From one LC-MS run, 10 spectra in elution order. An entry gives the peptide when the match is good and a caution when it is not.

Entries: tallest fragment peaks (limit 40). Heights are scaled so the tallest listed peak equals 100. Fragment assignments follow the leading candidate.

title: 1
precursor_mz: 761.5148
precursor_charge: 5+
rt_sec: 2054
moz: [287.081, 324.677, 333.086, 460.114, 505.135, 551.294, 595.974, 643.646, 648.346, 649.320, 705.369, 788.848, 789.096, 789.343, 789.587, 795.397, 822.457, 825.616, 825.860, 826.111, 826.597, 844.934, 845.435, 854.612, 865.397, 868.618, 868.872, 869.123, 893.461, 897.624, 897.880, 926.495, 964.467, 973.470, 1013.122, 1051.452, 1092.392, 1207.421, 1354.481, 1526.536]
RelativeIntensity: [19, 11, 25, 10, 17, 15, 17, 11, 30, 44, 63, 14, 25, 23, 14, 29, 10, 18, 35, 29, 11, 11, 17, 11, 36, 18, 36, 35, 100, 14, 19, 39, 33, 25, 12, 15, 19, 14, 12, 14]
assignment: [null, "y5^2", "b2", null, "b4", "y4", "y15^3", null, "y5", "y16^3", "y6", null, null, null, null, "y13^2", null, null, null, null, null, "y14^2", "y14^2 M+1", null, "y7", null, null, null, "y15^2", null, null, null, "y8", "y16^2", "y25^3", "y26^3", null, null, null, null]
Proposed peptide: [Carbamidomethyl]-C[Carbamidomethyl]DGDFDC[Carbamidomethyl]EDRTDEADC[Carbamidomethyl]PVKRPEDVC[Carbamidomethyl]GPTQFR
How sure: weak

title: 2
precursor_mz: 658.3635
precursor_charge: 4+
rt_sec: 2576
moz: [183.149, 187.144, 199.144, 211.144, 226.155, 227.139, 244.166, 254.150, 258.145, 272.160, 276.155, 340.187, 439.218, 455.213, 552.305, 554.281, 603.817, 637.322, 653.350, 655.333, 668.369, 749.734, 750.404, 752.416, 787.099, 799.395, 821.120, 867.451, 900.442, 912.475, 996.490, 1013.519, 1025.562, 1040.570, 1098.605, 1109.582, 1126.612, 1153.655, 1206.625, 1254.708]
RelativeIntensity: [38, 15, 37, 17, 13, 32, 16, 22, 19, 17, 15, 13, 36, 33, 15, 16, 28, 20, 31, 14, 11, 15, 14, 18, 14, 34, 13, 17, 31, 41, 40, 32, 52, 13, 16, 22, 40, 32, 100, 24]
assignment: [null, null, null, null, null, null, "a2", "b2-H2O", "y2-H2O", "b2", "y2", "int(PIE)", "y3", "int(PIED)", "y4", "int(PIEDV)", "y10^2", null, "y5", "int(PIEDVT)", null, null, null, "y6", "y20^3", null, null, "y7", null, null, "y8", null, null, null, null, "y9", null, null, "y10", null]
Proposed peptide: [Carbamidomethyl]-LTLGDREVELLKPIEDVTIYEK
How sure: very weak

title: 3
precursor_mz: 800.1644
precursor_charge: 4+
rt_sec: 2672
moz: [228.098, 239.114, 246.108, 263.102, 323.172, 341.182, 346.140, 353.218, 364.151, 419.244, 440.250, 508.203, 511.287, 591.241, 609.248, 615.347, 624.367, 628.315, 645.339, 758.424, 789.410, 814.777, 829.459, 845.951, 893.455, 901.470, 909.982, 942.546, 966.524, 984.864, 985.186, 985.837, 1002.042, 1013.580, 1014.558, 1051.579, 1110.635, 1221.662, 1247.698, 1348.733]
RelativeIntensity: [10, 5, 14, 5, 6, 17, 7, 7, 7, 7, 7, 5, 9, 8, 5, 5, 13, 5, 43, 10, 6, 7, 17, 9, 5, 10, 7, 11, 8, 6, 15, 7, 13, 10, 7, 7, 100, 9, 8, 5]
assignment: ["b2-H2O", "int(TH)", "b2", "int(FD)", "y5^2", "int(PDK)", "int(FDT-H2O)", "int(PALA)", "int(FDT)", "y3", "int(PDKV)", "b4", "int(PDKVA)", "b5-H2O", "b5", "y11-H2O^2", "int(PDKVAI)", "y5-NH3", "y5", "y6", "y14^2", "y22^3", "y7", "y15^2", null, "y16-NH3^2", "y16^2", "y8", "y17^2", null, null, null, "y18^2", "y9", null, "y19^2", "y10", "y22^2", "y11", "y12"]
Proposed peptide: [Carbamidomethyl]-TSFDTFPDKVAIQLNDTHPALAIPELMR
How sure: moderate

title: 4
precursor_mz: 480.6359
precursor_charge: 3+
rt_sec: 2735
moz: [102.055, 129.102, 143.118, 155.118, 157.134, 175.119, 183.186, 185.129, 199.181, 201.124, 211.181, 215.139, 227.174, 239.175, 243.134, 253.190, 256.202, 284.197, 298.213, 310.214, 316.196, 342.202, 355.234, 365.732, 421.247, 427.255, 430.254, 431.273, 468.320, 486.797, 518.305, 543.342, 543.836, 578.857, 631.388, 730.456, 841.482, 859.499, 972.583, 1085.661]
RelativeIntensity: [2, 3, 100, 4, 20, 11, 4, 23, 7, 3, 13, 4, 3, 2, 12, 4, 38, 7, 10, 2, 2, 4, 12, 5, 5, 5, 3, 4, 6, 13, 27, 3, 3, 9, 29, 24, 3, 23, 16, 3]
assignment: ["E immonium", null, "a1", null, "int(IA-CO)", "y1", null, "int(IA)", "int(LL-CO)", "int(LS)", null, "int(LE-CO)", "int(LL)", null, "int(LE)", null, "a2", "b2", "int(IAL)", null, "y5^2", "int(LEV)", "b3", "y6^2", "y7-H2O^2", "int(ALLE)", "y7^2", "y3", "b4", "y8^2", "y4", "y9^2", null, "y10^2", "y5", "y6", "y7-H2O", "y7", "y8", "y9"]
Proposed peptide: [Carbamidomethyl]-LIALLEVLSQKR
How sure: moderate

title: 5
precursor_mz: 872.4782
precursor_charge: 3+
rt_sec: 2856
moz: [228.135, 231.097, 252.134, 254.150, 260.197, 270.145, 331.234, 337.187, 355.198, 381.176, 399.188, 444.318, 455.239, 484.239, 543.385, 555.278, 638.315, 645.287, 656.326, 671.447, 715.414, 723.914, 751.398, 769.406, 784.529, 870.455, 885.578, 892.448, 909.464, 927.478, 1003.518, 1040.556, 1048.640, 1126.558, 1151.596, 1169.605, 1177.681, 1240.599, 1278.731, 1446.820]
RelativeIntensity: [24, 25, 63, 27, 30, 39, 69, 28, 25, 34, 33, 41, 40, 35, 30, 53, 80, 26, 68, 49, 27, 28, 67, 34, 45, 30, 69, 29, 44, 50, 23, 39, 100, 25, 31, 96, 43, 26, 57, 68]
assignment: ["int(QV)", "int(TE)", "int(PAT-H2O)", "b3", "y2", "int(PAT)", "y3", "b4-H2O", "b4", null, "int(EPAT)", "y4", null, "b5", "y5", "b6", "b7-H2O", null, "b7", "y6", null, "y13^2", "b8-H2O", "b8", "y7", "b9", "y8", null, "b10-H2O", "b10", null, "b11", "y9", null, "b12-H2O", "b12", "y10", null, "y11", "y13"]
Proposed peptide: PGVTEATITGLEPATEYTIQVIALK
How sure: very strong
Matched intensity: 87%
Bonds covered: 20 of 24
Residues the ladder does not order: P1-V3, P13-A14, L24-K25

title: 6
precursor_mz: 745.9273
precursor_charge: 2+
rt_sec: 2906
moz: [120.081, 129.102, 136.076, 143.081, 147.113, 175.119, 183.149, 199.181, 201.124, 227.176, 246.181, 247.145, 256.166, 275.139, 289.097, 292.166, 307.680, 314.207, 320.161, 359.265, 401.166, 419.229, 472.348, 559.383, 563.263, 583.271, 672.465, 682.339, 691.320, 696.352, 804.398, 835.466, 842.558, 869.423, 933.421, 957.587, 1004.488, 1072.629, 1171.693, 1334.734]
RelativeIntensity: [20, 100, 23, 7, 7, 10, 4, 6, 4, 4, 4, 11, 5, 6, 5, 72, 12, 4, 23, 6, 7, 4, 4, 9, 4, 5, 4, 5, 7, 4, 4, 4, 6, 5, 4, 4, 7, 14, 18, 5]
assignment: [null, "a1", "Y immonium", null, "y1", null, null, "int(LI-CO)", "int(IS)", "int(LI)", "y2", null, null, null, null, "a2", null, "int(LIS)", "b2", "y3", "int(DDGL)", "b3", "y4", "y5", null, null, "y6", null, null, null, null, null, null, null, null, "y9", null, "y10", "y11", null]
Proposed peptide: [Carbamidomethyl]-VYVDDGLISLLVK
How sure: moderate

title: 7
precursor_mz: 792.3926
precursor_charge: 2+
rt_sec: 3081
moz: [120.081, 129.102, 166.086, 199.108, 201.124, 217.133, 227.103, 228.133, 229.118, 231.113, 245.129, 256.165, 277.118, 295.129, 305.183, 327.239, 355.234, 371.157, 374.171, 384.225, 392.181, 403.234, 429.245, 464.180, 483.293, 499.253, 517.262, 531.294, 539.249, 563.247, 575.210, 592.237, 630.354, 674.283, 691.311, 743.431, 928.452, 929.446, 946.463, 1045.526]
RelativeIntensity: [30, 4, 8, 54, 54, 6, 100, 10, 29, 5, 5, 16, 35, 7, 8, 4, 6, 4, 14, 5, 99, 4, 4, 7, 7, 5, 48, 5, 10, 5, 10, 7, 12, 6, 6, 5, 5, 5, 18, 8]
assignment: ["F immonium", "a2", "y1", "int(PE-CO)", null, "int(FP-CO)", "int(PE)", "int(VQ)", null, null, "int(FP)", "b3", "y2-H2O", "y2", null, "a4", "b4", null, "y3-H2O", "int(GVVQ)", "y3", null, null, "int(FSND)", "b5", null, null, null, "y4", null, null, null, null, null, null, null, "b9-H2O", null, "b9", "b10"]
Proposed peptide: VGVVQFSNDVFPEF
How sure: very strong
Matched intensity: 67%
Bonds covered: 8 of 13
Specificity: one end was not made by the enzyme
Residues the ladder does not order: V1-V3, F6-D9

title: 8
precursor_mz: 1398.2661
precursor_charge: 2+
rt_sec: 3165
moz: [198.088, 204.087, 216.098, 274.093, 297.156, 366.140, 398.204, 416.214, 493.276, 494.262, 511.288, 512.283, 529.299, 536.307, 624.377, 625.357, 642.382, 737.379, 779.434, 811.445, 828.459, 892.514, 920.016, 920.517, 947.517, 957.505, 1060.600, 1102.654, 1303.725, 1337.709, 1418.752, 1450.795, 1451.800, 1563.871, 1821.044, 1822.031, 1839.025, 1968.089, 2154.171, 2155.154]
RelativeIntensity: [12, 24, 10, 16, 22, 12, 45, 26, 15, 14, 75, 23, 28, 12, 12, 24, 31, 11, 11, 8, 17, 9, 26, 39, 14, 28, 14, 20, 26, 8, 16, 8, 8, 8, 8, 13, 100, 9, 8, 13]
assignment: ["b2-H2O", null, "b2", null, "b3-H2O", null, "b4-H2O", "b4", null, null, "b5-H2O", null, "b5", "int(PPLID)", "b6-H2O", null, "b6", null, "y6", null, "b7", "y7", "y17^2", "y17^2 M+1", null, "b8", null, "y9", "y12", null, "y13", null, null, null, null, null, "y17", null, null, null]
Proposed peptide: [Carbamidomethyl]-GTVTLLWEPPLIDGGSPIINYIIEK
How sure: very weak

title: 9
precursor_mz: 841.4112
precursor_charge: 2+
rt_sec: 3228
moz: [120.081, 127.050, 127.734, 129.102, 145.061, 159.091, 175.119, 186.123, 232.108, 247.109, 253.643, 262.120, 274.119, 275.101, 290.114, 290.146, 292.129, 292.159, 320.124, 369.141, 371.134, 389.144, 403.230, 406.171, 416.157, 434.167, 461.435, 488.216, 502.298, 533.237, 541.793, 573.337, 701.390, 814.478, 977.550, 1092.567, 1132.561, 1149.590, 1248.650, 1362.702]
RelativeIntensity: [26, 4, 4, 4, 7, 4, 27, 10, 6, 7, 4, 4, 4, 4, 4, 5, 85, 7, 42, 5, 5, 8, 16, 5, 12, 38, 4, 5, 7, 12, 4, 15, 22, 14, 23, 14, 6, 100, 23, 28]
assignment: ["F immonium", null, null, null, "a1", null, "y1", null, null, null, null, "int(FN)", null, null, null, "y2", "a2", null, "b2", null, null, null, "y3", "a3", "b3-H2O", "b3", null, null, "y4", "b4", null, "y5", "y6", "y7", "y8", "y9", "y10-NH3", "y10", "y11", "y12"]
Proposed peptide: [Carbamidomethyl]-DFNVGDYIQAVLDR
How sure: moderate

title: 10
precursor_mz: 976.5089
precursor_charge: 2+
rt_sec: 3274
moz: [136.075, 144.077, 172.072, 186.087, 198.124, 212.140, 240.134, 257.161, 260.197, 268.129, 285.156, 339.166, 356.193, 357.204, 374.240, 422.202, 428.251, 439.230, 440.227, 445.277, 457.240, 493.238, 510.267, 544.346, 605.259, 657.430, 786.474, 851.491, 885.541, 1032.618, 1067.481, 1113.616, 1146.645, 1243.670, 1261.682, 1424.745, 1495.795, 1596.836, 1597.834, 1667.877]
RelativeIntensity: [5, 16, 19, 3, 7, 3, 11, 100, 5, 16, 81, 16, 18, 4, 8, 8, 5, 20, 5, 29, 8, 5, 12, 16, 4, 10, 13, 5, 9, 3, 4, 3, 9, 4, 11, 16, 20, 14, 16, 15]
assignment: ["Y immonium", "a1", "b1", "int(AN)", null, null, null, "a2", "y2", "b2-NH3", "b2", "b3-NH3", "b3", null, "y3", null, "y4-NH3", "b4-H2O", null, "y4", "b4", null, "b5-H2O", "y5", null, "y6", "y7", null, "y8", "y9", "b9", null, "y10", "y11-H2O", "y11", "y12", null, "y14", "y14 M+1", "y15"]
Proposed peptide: [Carbamidomethyl]-NLATAYDNFVELVANLK
How sure: moderate

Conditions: Taxonomy: Sus scrofa domesticus. Decellularized porcine heart extracellular matrix (HEM) hydrogel, used as a scaffold for engineered human cardiac tissues, was profiled by bottom-up proteomics. The design tests reproducibility across production batches from one donor (A#1–A#3) and across different donor hearts (A, B, C). Recorded for this sample: material: decellularized heart extracellular matrix hydrogel. Digestion protease: trypsin. Precursors were fragmented using HCD; instrument: Q Exactive HF.